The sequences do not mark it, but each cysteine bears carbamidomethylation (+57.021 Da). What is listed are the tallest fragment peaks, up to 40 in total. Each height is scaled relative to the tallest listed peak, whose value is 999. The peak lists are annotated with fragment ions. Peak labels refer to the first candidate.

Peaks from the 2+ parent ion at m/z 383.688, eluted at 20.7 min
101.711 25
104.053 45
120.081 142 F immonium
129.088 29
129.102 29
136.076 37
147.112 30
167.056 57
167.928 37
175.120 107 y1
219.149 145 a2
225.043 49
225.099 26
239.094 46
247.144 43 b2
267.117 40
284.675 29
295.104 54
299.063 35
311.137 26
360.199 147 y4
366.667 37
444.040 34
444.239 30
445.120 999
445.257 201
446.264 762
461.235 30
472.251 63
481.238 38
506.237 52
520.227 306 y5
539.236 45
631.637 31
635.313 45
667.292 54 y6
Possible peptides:
#1 VFCGAGR [0.95]
Modified residues: only the fixed ones; Chemical formula: C32H51N11O9S; Share of listed intensity explained: 24%; Bonds covered: 4 of 6; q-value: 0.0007; Termini: one end was not made by the enzyme; Residues the ladder does not order: G4-G6

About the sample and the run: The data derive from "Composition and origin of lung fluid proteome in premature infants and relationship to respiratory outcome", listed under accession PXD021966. Species: Homo sapiens. The sample: material: tracheal aspirate; clinical group: intubated premature infant with lung injury. The peptides come from proteins digested with trypsin. Acquisition: HCD on Q Exactive.